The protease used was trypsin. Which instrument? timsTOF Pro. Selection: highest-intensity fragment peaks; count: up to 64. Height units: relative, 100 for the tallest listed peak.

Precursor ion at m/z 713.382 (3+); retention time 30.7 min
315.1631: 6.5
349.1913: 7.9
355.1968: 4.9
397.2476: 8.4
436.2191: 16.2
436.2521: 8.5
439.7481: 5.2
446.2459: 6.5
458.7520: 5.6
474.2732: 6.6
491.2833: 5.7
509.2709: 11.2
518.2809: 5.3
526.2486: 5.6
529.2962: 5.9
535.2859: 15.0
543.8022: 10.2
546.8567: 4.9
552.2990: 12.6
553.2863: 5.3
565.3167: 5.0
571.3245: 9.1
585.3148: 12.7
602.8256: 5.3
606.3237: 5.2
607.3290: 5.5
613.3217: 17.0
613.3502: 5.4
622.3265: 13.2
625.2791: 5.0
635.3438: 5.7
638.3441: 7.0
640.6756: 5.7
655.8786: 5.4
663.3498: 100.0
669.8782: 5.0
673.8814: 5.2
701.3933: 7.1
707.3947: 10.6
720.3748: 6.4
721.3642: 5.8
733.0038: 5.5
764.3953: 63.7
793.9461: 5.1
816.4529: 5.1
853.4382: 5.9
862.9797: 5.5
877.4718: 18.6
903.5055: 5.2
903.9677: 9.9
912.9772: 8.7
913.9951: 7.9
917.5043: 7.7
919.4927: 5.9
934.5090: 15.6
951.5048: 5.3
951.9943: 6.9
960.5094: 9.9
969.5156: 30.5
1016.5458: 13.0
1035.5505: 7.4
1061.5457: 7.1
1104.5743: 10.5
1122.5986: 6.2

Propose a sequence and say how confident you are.
TVLTGTKDTVSTGLTGAVSMAK
Probability: 0.95

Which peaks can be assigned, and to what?
ion	m/z
y3	349.1913
b4-H2O	397.2476
y4	436.2191
y10-H2O++	458.7520
y11-H2O++	509.2709
y11++	518.2809
y5	535.2859
b11++	552.2990
y12-NH3++	553.2863
b12++	602.8256
y6	606.3237
b13-H2O++	622.3265
y7	663.3498
y8	764.3953
b8	816.4529
y18-H2O++	853.4382
y9	877.4718
y19-H2O++	903.9677
y19++	912.9772
b9	917.5043
y10	934.5090
b20-H2O++	951.9943
y20-H2O++	960.5094
y20++	969.5156
b10	1016.5458
y11	1035.5505
y12-H2O	1104.5743
y12	1122.5986

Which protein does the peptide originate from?
Uncharacterized protein (PLIN4, A0AC11D8H5), residues 182 to 203; it is shared, with other genes numbering 1.

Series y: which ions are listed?
y3, y4, y5, y6, y7, y8, y9, y10, y11, y12, y19 and y20.

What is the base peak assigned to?
The peak at m/z 663.3498 is y7: the last 7 residues (GAVSMAK), charge 1+.

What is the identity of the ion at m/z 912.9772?
The ion at m/z 912.9772 is y19++, corresponding to the last 19 residues (TGTKDTVSTGLTGAVSMAK), charge 2+.